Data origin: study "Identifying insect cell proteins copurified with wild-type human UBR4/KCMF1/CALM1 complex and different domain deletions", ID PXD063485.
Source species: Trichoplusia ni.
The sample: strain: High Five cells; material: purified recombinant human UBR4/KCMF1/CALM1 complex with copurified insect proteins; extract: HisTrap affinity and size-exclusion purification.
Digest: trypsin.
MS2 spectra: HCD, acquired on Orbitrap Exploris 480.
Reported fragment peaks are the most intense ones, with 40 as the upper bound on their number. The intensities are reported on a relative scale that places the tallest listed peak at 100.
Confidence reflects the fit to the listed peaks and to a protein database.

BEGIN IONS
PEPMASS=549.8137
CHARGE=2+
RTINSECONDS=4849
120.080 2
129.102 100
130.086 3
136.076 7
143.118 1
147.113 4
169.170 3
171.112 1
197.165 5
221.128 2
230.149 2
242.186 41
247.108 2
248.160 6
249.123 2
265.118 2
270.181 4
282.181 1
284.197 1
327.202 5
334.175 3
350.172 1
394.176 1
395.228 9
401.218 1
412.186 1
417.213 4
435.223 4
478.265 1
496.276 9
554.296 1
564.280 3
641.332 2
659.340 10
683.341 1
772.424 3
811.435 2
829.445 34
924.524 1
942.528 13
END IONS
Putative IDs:
- [Carbamidomethyl]-VLGIYTFTK (prob. 90%)
Formula: C53H83N11O14; Error: +0.7 ppm; Share of listed intensity explained: 93%; Bond coverage: 8 of 8; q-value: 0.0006; From protein: Protein purity of essence (LOC113494523, A0A7E5VK81); Protein positions: 4926-4934; Protein's organism: Trichoplusia ni
Assignments:
  147.113 y1
  248.160 y2
  395.228 y3
  496.276 y4
  659.340 y5
  772.424 y6
  829.445 y7
  942.528 y8
  270.181 b2
  327.202 b3
  130.086 y1-NH3
  230.149 y2-H2O
  478.265 y4-H2O
  641.332 y5-H2O
  811.435 y7-H2O
  924.524 y8-H2O
  129.102 a1
  242.186 a2
  143.118 int LG-CO
  171.112 int LG
  221.128 int TF-CO
  247.108 int YT-H2O
  249.123 int TF
  265.118 int YT
  284.197 int LGI
  334.175 int GIY
  350.172 int TFT
  394.176 int YTF-H2O
  412.186 int YTF
  435.223 int GIYT
  120.080 imm(F)
  136.076 imm(Y)